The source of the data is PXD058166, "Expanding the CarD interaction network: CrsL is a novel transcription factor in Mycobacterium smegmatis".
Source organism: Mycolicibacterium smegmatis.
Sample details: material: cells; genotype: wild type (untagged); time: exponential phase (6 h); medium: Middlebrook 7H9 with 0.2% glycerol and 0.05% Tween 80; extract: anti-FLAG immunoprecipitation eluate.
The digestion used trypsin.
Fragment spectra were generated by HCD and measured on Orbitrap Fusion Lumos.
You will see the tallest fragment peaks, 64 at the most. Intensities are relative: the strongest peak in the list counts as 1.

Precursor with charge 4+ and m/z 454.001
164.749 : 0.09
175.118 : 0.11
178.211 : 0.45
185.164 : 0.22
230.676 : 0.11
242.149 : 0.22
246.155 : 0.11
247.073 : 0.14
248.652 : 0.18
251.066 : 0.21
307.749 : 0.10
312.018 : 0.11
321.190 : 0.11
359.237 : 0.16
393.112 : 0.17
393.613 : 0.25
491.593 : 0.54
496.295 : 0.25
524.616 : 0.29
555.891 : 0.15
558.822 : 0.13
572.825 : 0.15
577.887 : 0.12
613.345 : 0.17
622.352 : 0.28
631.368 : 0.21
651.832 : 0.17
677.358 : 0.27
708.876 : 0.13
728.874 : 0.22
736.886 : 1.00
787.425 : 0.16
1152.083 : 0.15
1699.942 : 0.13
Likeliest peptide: GAIVGLSRYNTNAHLAR, 90%
Modified residues: none
Bond coverage: 7 of 16
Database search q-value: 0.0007
Protein: Glycerol kinase (glpK, I7FVN6)
Protein's organism: Mycolicibacterium smegmatis
Precursor neutral mass: 1811.975 Da
Residues the ladder does not order: G1-I3, G5-L6, S7-A13
Marked peaks:
175.118  y1
246.155  y2
359.237  y3
496.295  y4
248.652  y4²⁺
651.832  y11²⁺
736.886  y13²⁺
491.593  y13³⁺
524.616  y14³⁺
242.149  b3